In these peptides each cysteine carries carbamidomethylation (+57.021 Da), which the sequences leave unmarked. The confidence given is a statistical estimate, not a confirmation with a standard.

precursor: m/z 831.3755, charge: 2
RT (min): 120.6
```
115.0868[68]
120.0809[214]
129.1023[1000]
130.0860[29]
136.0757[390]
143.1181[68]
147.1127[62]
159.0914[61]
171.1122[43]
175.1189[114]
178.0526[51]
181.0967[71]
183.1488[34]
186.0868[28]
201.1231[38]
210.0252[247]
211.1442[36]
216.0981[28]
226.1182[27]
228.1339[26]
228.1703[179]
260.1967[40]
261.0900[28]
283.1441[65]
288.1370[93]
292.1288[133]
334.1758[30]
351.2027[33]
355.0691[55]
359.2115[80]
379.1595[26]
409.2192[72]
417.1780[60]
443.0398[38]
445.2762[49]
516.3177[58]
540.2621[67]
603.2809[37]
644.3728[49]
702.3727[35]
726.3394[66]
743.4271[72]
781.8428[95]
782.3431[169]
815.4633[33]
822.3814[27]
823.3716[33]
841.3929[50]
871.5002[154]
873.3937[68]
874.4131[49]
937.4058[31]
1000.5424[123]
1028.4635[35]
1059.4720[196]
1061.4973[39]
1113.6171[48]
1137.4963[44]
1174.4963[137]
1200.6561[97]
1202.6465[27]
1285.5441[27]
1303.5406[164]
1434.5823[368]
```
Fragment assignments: imm(F) = 120.0809 | imm(W) = 159.0914 | y1 = 175.1189 | b2-NH3 = 211.1442 | b2 = 228.1703 | b3 = 359.2115 | y3 = 409.2192 | y4 = 540.2621 | b5 = 603.2809 | y5 = 726.3394 | y12²⁺ = 781.8428 | y12²⁺ isotope = 782.3431 | y8 = 1059.4720 | y9 = 1174.4963 | y10 = 1303.5406 | y11 = 1434.5823
Match: VKMEDGEFWMSFR
ID confidence: 0.99
Modified residues: none; Elemental formula: C75H108N18O21S2; Error: -0.8 ppm; Backbone bonds with an ion: 9 of 12; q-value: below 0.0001; Source protein: Calpain-1 catalytic subunit (CAPN1, P07384); Residues: 327-339; Protein's organism: Homo sapiens; Neutral mass: 1660.736 Da; Residues the ladder does not order: G6-F8, S11-F12
Likely also present: GIYQSLEGAVQAGQLK (2+, m/z 831.45): y1 = 147.1127 | b2 = 171.1122 | y2 = 260.1967 | b3 = 334.1758 | y4 = 445.2762 | y5 = 516.3177 | y6 = 644.3728 | y9 = 871.5002 | y10 = 1000.5424 | y12 = 1200.6561

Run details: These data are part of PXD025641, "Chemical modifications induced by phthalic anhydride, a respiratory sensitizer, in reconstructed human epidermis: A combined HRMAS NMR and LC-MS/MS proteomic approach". Sample from Homo sapiens. The sample: material: reconstructed human epidermis. Digestion of the proteins employed trypsin. For these measurements the instrument was Q Exactive HF.